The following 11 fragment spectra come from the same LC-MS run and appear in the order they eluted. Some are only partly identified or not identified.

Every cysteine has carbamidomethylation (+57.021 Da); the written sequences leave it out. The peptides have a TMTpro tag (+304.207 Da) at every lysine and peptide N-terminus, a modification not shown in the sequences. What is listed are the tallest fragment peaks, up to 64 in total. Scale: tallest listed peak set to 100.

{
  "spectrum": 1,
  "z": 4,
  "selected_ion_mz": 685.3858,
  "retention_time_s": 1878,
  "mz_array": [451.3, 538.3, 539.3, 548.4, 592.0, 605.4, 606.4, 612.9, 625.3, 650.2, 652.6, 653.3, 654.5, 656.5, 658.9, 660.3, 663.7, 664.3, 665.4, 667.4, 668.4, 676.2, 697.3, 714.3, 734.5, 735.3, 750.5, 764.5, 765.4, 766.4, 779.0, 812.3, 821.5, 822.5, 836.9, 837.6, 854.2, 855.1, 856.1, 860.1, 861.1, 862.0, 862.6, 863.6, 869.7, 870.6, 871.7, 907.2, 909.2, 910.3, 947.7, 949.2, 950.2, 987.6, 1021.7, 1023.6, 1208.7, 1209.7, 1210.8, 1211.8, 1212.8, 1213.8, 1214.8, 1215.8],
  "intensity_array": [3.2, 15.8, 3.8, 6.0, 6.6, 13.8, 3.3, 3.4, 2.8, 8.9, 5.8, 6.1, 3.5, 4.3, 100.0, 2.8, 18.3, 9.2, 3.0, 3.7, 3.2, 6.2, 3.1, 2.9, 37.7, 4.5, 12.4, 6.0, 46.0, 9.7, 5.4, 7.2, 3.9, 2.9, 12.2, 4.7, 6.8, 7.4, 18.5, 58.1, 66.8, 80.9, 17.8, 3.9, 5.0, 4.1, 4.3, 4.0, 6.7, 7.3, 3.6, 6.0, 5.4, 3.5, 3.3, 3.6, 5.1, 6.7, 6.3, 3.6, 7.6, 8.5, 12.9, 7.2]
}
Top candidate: none found
Measured neutral mass: 2737.514 Da

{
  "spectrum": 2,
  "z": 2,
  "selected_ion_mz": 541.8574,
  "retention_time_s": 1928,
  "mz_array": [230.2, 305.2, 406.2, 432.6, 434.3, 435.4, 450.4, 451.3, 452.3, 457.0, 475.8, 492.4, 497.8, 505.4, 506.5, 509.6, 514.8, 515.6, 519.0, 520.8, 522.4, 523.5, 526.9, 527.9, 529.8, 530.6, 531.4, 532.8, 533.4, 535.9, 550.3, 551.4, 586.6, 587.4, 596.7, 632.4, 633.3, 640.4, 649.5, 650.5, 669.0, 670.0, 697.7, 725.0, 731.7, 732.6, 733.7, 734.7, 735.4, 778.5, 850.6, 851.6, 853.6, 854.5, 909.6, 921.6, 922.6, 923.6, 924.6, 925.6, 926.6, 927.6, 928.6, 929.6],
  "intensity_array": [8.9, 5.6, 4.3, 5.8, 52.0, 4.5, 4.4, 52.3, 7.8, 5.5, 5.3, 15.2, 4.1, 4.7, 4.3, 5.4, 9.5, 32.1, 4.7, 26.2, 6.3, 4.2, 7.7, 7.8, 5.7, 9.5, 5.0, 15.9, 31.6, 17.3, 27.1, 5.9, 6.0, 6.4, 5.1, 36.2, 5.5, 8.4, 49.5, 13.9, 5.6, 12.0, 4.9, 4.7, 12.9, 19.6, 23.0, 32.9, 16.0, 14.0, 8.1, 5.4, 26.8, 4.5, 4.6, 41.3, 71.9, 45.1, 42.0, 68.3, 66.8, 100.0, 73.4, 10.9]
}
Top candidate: not identified
Measured neutral mass: 1081.700 Da

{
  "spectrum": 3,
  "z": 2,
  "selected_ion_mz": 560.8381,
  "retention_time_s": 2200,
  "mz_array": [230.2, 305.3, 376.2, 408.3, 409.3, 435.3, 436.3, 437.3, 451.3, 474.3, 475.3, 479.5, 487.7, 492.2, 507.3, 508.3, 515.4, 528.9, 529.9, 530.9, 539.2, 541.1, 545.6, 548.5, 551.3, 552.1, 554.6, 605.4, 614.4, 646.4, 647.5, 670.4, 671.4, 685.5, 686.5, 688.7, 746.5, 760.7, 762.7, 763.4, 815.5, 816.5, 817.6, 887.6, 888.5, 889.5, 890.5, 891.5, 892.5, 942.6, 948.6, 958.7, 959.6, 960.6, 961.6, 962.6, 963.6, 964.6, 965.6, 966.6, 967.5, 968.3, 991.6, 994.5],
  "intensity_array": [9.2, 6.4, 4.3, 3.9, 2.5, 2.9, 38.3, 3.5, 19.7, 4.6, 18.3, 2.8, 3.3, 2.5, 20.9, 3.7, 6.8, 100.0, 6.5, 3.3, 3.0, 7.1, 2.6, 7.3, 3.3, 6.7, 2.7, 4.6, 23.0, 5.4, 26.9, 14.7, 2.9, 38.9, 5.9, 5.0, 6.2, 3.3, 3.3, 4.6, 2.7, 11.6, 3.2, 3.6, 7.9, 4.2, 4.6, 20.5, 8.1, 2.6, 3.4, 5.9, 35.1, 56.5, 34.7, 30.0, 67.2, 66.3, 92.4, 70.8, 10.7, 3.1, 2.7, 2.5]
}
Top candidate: no reliable match
Measured neutral mass: 1119.662 Da

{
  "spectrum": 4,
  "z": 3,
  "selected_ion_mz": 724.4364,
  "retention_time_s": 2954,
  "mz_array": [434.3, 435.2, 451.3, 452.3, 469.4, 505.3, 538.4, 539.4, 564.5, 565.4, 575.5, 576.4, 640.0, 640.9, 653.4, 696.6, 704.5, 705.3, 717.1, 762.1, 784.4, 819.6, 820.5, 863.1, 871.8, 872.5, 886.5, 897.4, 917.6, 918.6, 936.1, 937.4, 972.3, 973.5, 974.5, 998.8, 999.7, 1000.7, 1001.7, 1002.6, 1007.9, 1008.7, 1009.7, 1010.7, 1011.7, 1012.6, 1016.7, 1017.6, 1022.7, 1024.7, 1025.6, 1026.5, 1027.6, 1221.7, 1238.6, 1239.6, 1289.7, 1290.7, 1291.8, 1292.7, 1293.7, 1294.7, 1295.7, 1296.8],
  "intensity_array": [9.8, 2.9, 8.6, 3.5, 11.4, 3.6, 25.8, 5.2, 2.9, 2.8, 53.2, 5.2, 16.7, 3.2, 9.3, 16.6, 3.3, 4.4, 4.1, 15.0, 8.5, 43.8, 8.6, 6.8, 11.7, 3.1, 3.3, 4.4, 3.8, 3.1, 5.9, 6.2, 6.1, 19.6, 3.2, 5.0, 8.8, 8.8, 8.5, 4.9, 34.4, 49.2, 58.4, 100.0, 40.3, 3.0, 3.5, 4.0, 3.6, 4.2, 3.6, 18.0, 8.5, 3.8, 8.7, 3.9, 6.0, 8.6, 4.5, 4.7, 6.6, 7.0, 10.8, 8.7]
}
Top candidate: no confident match
Measured neutral mass: 2170.287 Da

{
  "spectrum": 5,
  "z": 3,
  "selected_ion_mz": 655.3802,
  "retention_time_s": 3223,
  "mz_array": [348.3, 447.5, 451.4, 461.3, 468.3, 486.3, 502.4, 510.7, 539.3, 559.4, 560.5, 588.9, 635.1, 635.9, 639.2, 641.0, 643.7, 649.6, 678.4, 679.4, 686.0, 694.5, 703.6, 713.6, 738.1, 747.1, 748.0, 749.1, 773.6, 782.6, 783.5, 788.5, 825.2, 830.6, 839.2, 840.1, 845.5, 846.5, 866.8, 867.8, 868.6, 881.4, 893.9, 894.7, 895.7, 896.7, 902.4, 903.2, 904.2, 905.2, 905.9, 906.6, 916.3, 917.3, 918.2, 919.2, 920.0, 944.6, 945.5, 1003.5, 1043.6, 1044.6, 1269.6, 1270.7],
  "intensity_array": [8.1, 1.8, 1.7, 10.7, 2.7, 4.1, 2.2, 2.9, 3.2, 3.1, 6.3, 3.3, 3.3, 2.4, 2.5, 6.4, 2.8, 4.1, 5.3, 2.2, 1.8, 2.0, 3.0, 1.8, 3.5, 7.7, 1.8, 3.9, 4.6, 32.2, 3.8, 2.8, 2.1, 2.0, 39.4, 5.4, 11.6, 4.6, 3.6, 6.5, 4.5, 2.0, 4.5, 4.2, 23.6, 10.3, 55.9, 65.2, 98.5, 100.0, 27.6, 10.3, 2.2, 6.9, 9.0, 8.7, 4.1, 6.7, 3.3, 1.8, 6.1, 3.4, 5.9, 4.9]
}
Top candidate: no reliable match
Measured neutral mass: 1963.119 Da

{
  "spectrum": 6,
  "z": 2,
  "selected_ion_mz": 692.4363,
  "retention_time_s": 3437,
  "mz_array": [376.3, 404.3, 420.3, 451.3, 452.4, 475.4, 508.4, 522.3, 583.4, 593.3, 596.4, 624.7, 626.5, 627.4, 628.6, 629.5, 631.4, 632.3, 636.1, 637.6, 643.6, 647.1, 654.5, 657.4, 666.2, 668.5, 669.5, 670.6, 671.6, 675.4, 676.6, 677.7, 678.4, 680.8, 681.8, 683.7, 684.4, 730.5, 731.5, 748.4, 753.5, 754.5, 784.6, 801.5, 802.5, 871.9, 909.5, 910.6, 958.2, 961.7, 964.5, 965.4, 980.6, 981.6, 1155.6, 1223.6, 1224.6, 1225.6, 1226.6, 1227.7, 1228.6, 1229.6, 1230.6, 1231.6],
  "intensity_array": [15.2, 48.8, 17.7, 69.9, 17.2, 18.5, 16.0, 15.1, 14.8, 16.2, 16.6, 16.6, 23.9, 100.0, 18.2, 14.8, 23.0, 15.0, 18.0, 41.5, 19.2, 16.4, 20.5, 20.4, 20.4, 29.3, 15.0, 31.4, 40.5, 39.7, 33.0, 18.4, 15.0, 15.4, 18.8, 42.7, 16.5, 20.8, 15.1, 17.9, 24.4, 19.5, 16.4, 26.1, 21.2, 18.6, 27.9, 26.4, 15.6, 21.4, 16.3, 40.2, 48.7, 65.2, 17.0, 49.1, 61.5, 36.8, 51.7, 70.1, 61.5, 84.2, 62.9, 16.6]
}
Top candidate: VAGVVAPTLPR
Estimated confidence: more likely than not, 65%
Runners-up: something unlisted, less likely, 35%
Measured neutral mass: 1382.858 Da
Fragment annotation: [(981.6, "b8-18"), (404.3, "b1"), (980.6, "y10"), (683.7, "prec-18(2+)"), (909.5, "y9"), (801.5, "b6"), (753.5, "y7"), (631.4, "b4"), (730.5, "b5"), (654.5, "y6"), (475.4, "b2"), (376.3, "a1"), (583.4, "y5")]

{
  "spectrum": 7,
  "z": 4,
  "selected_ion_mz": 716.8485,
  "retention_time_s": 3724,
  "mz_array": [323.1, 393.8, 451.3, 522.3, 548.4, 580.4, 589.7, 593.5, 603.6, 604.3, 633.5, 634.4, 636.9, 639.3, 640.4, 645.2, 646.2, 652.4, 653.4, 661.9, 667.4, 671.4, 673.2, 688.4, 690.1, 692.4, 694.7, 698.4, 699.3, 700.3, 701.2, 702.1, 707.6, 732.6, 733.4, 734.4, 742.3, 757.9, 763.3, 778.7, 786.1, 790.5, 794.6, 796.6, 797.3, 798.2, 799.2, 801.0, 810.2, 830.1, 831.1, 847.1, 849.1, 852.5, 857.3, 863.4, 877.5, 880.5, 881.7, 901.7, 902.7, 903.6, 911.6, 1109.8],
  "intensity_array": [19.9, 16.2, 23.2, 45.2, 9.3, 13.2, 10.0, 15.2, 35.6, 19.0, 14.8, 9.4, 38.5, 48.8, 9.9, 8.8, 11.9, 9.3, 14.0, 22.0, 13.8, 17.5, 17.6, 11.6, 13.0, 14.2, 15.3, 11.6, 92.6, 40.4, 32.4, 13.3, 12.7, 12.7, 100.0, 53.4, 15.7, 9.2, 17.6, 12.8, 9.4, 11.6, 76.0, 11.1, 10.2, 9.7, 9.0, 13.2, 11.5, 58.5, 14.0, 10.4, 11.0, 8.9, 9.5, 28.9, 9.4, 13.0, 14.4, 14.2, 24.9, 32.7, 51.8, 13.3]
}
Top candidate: no peptide assigned
Measured neutral mass: 2863.365 Da

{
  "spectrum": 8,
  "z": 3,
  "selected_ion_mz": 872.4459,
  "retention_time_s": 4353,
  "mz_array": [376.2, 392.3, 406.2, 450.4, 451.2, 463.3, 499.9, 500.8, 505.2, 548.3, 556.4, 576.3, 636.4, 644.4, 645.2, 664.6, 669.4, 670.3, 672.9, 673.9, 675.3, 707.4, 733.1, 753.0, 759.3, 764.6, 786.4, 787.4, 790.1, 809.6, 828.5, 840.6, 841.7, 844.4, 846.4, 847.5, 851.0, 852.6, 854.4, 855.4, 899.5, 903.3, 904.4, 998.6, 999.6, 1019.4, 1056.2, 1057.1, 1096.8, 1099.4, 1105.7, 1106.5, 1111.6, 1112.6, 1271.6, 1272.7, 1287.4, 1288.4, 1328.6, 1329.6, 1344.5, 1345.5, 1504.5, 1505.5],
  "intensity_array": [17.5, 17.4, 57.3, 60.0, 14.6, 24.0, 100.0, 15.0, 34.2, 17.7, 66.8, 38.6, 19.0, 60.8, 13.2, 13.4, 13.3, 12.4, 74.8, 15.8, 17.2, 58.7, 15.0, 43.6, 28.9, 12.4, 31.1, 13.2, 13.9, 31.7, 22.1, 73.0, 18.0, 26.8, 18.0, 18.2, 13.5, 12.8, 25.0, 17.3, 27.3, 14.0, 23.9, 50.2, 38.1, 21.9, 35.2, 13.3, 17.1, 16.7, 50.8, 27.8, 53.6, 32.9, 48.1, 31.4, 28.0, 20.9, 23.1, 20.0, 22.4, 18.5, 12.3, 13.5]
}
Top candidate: no reliable match
Measured neutral mass: 2614.316 Da

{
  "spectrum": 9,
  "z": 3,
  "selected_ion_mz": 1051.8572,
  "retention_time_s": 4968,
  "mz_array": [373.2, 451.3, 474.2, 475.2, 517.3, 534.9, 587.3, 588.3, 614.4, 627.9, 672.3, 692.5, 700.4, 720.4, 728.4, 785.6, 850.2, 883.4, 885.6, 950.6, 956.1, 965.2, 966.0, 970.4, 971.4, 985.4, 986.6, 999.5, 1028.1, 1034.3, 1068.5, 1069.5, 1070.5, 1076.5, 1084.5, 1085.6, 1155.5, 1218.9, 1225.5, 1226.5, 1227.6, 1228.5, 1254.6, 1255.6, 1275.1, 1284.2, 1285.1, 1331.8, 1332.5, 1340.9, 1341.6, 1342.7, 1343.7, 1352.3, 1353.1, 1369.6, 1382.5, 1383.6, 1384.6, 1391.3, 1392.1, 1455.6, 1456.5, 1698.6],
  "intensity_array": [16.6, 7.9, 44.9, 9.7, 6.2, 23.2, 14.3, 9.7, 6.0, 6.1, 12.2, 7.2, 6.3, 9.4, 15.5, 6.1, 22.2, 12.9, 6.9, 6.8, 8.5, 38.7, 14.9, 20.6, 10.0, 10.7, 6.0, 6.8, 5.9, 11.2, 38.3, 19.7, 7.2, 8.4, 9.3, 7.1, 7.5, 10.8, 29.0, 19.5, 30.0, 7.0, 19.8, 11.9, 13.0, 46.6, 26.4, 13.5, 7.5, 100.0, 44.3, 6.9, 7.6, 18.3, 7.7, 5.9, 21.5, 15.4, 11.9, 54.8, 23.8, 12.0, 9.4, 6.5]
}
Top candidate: SSLQYSSPAPDGCGDQTLGDLLLTPTR
Estimated confidence: highly likely, 90%
Runners-up: -
Measured neutral mass: 3152.550 Da
Fragment annotation: [(1340.9, "b23(2+)"), (1391.3, "b24(2+)"), (1284.2, "b22(2+)"), (474.2, "y4"), (965.2, "y18(2+)"), (1227.6, "b21(2+)"), (1225.5, "b9"), (970.4, "b6"), (1226.5, "b9 M+1"), (373.2, "y3"), (587.3, "y5"), (1331.8, "b23-18(2+)"), (1275.1, "b22-18(2+)"), (883.4, "b5"), (985.4, "y9"), (971.4, "b6 M+1"), (475.2, "y4 M+1"), (720.4, "b4"), (956.1, "y18-18(2+)"), (1076.5, "b18-18(2+) or b18-17(2+)"), (451.3, "a2"), (700.4, "y6"), (986.6, "y9 M+1")]

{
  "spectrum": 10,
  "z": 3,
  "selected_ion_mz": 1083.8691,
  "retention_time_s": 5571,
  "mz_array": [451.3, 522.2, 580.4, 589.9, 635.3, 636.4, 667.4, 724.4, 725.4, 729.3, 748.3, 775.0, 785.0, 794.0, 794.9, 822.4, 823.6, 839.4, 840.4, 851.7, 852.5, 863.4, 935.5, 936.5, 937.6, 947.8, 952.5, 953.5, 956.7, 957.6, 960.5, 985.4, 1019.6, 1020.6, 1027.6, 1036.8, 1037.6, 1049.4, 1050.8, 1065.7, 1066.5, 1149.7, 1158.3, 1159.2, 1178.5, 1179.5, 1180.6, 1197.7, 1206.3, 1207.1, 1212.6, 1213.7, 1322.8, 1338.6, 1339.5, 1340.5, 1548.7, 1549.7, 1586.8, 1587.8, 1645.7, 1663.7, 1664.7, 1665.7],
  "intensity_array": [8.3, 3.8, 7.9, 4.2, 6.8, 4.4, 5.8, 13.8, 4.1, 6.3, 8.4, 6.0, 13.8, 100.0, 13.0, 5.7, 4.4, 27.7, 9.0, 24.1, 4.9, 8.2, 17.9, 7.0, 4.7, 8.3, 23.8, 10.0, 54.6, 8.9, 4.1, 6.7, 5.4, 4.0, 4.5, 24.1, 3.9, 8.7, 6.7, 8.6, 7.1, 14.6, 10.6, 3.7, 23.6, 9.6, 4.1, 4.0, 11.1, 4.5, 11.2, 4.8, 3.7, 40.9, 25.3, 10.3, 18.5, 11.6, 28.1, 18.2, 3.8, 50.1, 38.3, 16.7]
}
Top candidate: no reliable match
Measured neutral mass: 3248.585 Da

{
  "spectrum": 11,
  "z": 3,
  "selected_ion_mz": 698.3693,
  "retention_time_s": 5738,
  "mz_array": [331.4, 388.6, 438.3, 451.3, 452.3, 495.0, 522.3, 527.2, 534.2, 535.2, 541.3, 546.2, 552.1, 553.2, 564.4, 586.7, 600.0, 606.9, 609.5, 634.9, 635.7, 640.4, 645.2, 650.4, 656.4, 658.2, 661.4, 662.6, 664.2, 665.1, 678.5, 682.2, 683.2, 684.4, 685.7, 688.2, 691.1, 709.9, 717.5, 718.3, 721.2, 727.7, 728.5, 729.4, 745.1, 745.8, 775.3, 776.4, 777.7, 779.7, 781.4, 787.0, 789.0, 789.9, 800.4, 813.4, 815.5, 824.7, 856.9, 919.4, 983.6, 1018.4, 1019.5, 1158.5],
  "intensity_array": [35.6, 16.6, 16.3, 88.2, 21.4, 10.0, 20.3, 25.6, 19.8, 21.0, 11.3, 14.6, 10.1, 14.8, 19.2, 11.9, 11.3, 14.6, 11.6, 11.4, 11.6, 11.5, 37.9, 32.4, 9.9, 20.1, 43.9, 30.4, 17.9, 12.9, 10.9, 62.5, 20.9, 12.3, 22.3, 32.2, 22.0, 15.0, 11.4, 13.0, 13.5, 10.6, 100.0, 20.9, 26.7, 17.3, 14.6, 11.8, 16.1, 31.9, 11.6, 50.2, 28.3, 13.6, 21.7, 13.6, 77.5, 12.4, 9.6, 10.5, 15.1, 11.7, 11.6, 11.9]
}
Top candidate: none found
Measured neutral mass: 2092.086 Da

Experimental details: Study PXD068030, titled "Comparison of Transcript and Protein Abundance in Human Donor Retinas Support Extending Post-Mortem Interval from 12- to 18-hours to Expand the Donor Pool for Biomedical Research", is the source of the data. organism=Homo sapiens. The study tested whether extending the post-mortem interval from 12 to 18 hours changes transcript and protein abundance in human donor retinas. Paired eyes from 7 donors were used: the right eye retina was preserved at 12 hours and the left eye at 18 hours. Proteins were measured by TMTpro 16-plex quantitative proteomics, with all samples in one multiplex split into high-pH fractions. Retina punches were lysed in SDS/TEAB by bead beating and sonication, then S-Trap trypsin digested and TMTpro 16-plex labelled. The mixture was split into 20 online high-pH fractions, then run on low-pH 140-min RP LC on an Orbitrap Eclipse with SPS-MS3. Conditions of this sample: material: retina (macular punch inferior to fovea); mixed in multiplex: post-mortem interval 12 h and 18 h, 7 donors; fraction: high pH fraction 25% acetonitrile. Proteins were proteolysed with trypsin. Precursors were fragmented using CID; instrument: Orbitrap Eclipse. Fragment m/z values are accurate only to about 0.5.